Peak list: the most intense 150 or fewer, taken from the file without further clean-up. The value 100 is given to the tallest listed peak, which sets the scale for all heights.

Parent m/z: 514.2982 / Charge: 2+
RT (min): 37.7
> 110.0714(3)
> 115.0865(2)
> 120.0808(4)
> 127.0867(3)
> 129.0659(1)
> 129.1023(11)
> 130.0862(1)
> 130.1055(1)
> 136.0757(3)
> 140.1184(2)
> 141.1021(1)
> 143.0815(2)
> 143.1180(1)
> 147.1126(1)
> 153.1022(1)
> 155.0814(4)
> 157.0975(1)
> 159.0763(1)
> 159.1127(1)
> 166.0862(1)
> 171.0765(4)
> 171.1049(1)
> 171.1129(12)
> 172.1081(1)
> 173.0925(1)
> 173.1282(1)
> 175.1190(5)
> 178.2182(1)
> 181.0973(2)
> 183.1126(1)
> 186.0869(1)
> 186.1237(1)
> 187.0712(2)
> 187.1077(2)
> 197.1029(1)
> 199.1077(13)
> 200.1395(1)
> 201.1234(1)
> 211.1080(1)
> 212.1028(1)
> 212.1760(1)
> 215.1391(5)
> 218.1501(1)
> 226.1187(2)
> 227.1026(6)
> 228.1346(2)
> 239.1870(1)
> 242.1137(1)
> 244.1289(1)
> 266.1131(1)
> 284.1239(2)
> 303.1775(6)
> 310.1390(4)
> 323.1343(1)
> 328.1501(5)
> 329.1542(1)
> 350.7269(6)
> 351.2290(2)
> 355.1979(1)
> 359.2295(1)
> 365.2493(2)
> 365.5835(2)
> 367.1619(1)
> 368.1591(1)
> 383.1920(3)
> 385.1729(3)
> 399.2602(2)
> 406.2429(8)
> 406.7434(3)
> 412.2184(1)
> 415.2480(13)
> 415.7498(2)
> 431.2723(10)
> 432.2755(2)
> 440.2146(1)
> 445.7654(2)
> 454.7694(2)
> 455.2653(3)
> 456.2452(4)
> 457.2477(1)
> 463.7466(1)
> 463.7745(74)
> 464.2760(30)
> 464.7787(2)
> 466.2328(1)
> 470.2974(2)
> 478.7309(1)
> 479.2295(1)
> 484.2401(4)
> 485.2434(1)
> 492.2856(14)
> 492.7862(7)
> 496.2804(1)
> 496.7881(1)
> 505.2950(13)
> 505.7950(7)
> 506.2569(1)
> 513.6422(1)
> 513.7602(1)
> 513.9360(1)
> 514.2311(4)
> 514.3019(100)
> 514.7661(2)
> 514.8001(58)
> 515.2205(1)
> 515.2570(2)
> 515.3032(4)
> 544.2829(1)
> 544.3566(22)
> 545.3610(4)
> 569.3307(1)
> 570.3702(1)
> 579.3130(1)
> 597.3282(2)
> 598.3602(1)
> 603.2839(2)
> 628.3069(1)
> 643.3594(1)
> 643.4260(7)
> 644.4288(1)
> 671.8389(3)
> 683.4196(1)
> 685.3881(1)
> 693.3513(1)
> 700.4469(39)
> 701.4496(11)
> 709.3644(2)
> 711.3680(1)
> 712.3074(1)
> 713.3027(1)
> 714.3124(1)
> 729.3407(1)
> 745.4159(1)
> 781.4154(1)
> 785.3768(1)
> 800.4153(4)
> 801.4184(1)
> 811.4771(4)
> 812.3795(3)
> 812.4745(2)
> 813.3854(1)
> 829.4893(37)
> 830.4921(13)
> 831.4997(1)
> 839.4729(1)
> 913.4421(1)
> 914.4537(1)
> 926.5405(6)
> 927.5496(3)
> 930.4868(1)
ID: TPEGVIKQR
Confidence: 99%
Modifications: none
Molecular formula: C44H78N14O14
Bond coverage: 8 of 8
Stretches of unproven order: none
Fragment ions:
514.3019 → precursor++
463.7745 → y8++
514.8001 → precursor++ iso1
700.4469 → y6
829.4893 → y7
464.2760 → y8++ iso1
544.3566 → y4
505.2950 → precursor-H2O++
415.2480 → y7++
830.4921 → y7 iso1
199.1077 → b2
171.1129 → a2
701.4496 → y6 iso1
129.1023 → GV-CO internal
431.2723 → y3
406.2429 → y7-H2O++
505.7950 → precursor-H2O++ iso1
643.4260 → y5
227.1026 → PE internal
303.1775 → y2
350.7269 → y6++
926.5405 → y8
328.1501 → b3
175.1190 → y1
484.2401 → b5
545.3610 → y4 iso1
515.3032 → precursor++ iso2
310.1390 → b3-H2O
456.2452 → a5
811.4771 → y7-H2O
385.1729 → b4
927.5496 → y8 iso1
406.7434 → y7-H2O++ iso1
455.2653 → y8-NH3++
383.1920 → PEGV internal
415.7498 → y7++ iso1
284.1239 → PEG internal
464.7787 → y8++ iso2
351.2290 → y6++ iso1
597.3282 → b6
187.0712 → EG internal
454.7694 → y8-H2O++
181.0973 → b2-H2O
812.4745 → y7-H2O iso1
432.2755 → y3 iso1
644.4288 → y5 iso1
683.4196 → y6-NH3
466.2328 → b5-H2O
579.3130 → b6-H2O
367.1619 → b4-H2O
159.0763 → EG-CO internal
130.1055 → GV-CO internal iso1
457.2477 → a5 iso1
485.2434 → b5 iso1
831.4997 → y7 iso2
266.1131 → PEG-H2O internal
569.3307 → a6
496.2804 → PEGVI internal
329.1542 → b3 iso1
157.0975 → GV internal

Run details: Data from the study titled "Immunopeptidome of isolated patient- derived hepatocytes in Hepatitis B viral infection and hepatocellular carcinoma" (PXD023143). Origin (species): Homo sapiens. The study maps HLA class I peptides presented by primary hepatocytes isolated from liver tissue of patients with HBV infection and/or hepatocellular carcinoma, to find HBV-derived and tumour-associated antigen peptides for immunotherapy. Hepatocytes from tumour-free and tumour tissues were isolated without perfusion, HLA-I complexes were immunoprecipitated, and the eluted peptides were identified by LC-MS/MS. The sample: extract: HLA-I bound peptides (immunoprecipitation). Undigested sample; no protease applied. Fragment spectra were generated by HCD and measured on Orbitrap Fusion Lumos.